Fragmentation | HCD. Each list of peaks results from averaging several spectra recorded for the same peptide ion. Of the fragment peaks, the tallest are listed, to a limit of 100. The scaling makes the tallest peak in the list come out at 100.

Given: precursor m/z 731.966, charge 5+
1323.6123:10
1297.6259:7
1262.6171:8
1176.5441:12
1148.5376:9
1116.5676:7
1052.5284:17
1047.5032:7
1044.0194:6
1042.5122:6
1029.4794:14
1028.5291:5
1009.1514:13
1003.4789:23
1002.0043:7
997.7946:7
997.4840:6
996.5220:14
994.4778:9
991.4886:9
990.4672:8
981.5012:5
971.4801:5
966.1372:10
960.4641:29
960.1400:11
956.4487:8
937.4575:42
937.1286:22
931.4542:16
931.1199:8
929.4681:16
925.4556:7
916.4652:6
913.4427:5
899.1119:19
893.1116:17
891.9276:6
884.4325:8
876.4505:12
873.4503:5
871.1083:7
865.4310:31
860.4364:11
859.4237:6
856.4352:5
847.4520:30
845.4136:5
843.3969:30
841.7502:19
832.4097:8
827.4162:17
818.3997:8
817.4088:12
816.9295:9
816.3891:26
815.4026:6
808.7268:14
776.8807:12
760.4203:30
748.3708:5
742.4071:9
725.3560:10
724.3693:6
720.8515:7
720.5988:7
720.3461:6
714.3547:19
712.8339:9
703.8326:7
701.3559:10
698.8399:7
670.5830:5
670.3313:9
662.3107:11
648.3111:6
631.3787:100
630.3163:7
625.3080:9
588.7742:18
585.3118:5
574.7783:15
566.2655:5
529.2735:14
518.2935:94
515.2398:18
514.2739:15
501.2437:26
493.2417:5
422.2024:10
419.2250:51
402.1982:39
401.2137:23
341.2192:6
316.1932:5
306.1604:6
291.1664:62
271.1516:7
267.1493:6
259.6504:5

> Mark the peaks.
y_3 +SGK 291.1664, y_4 +Q 419.2250, y_5 +V 518.2935, y_5^2+ 259.6504, y_6 +L 631.3787, y_6^2+ 316.1932, y_7 +E 760.4203, y_8 +S 847.4520, y_18^2+ 1002.0043, y_19^2+ +T 1052.5284, y_20^2+ +K 1116.5676, y_23^3+ +FFT 876.4505, b_2 +NR 271.1516, b_4 +KD 514.2739, b_5 +A 585.3118, b_6 +E 714.3547, b_7 +E 843.3969, b_7^2+ 422.2024, b_8 +W 1029.4794, b_8^2+ 515.2398, b_9 +F 1176.5441, b_9^2+ 588.7742, b_10 +F 1323.6123, b_10^2+ 662.3107, b_11^2+ +T 712.8339, b_12^2+ +K 776.8807, b_14^2+ +TE 891.9276, b_15^2+ +E 956.4487, b_19^3+ 808.7268, b_20^3+ +V 841.7502, b_21^2+ +A 1297.6259, b_21^3+ 865.4310, b_22^3+ +T 899.1119, b_23^3+ +N 937.1286, b_24^3+ +S 966.1372, b_25^3+ +E 1009.1514, y_4-H2O 401.2137, y_4-NH3 402.1982, y_7-H2O 742.4071, y_19-NH3^2+ 1044.0194, b_11-H2O^2+ 703.8326, b_13-H2O^2+ 818.3997, a_7 815.4026, a_9 1148.5376, internal-LVQ 341.2192, b_23^3+ 13C 937.4575

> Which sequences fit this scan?
NRKDAEEWFFTKTEELNREVATNSELVQSGK (confidence 0.99)

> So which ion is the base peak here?
At m/z 631.3787 the ion is y_6, which denotes the last 6 residues (LVQSGK), charge 1+.

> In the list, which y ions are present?
y3, y4, y5, y6, y7, y8, y18, y19, y20 and y23.

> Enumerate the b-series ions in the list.
b2, b4, b5, b6, b7, b8, b9, b10, b11, b12, b14, b15, b19, b20, b21, b22, b23, b24 and b25.